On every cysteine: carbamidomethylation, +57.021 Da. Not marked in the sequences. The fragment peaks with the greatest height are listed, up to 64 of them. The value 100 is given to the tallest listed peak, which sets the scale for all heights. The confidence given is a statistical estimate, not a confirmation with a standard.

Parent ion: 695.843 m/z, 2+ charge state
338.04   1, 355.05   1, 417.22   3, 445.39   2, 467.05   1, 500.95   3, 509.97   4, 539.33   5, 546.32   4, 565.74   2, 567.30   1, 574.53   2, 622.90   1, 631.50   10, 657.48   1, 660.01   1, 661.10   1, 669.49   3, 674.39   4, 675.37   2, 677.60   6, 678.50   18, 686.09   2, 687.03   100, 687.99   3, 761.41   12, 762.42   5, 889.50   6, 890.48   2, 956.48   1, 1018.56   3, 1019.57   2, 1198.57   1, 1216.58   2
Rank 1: ENEEKSKELER, high
Modifications: none
Elemental formula: C56H95N17O24
Matched intensity: 76%
Protein match: Leucine-rich repeat flightless-interacting protein 2 (Lrrfip2, Q91WK0)
Protein's organism: Mus musculus
Assigned peaks: y3 417.22, y8-H2O^2+ 500.95, y8^2+ 509.97, y4 546.32, y10^2+ 631.50, y5 674.39, y5 isotope 675.37, parent-H2O^2+ 687.03, y6 761.41, y6 isotope 762.42, y7 889.50, y7 isotope 890.48, b8-H2O 956.48, y8 1018.56, y8 isotope 1019.57, b10-H2O 1198.57, b10 1216.58

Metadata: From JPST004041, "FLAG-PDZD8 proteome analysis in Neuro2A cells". The biological source of the sample is Mus musculus. Experimental condition: strain: Neuro2A; material: cells; extract: anti-FLAG immunoprecipitate, SDS-PAGE. Protein cleavage by trypsin. Mass spectrometer used: LTQ Orbitrap. Fragment masses are of low resolution, good to about 0.5 m/z.